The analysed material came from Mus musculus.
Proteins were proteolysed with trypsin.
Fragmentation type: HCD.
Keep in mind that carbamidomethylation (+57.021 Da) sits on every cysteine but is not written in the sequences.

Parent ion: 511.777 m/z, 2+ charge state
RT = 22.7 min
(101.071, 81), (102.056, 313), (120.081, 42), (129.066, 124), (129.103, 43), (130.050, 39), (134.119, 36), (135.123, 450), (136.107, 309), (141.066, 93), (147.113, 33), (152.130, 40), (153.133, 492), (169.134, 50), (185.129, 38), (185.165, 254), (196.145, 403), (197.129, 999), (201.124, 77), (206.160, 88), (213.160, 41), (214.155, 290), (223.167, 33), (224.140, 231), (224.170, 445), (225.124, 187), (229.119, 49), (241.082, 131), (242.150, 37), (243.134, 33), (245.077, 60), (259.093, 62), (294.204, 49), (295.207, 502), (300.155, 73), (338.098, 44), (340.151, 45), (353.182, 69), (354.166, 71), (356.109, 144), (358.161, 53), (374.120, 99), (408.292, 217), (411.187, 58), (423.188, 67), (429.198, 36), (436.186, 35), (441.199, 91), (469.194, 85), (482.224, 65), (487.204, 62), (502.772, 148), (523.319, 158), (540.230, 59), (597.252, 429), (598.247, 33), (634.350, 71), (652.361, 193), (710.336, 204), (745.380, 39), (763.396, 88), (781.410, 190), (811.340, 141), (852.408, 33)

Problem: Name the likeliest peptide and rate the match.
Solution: QLEEDIAAK(+6) (confidence 0.99)

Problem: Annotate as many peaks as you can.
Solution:
y1: 153.133
y2: 224.170
y3: 295.207
y4: 408.292
y5: 523.319
y6: 652.361
y7: 781.410
b2: 242.150
y1-H2O: 135.123
y1-NH3: 136.107
y2-H2O: 206.160
y6-H2O: 634.350
y7-H2O: 763.396
b2-H2O: 224.140
b2-NH3: 225.124
b3-H2O: 353.182
b3-NH3: 354.166
b4-H2O: 482.224
b5-H2O: 597.252
b6-H2O: 710.336
b8-H2O: 852.408
a1: 101.071
a2: 214.155
p-H2O 2+: 502.772
internal IA: 185.129
internal DI-CO: 201.124
internal DI: 229.119
internal EE-H2O: 241.082
internal LE: 243.134
internal ED: 245.077
internal EE: 259.093
internal DIA: 300.155
internal EDI-H2O: 340.151
internal EED-H2O: 356.109
internal EDI: 358.161
internal EED: 374.120
internal EDIA: 429.198
internal LEED: 487.204
imm. E: 102.056

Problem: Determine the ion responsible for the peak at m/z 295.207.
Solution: Peak m/z 295.207 -> y3: the last 3 residues (AAK), charge 1+.

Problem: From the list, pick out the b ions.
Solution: b2.

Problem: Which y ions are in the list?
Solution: y1, y2, y3, y4, y5, y6 and y7.